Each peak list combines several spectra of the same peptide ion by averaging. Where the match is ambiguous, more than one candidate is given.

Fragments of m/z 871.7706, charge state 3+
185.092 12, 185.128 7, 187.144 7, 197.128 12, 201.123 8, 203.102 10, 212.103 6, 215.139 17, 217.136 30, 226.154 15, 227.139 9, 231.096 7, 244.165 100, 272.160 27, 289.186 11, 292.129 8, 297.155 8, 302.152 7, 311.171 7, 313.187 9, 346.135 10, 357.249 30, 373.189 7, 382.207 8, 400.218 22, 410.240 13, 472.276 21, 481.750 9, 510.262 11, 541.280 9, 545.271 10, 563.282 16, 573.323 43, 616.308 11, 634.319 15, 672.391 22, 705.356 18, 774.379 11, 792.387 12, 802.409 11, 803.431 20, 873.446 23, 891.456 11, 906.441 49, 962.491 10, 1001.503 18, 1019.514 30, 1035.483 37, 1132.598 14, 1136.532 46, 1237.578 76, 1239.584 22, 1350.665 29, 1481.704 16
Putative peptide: SALQYAASVAGLMITTECMVTDLPK [near certain]
Mods: none
Formula: C113H189N27O37S3
Matched intensity: 86%
Bonds covered: 21 of 24
Source protein: Chaperonin GroEL (groEL, P0A6F5)
Position in protein: 502-526
Order taken from the database: S1-L3, P24-K25
Identified fragments: y(2) at 244.165; y(3) at 357.249; y(4) at 472.276; y(5) at 573.323; y(6) at 672.391; y(7) at 803.431; y(8) at 906.441; y(9) at 1035.483; y(10) at 1136.532; y(11) at 1237.578; y(12) at 1350.665; y(13) at 1481.704; b(3) at 272.160; b(4) at 400.218; b(5) at 563.282; b(6) at 634.319; b(7) at 705.356; b(8) at 792.387; b(9) at 891.456; b(10) at 962.491; b(11) at 1019.514; b(12) at 1132.598; y(2)-H2O at 226.154; y(2)-NH3 at 227.139; b(4)-H2O at 382.207; b(5)-H2O at 545.271; b(6)-H2O at 616.308; b(8)-H2O at 774.379; b(9)-H2O at 873.446; b(11)-H2O at 1001.503; int. TT-H2O at 185.092; int. AL at 185.128; int. IT-CO at 187.144; int. IT-H2O at 197.128; int. VT at 201.123; int. TT at 203.102; int. IT at 215.139; int. TE at 231.096; int. QY at 292.129; int. GLM at 302.152; int. ALQ at 313.187; int. AGLM at 373.189

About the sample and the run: The origin of the sample is Escherichia coli. Fragmentation type: HCD.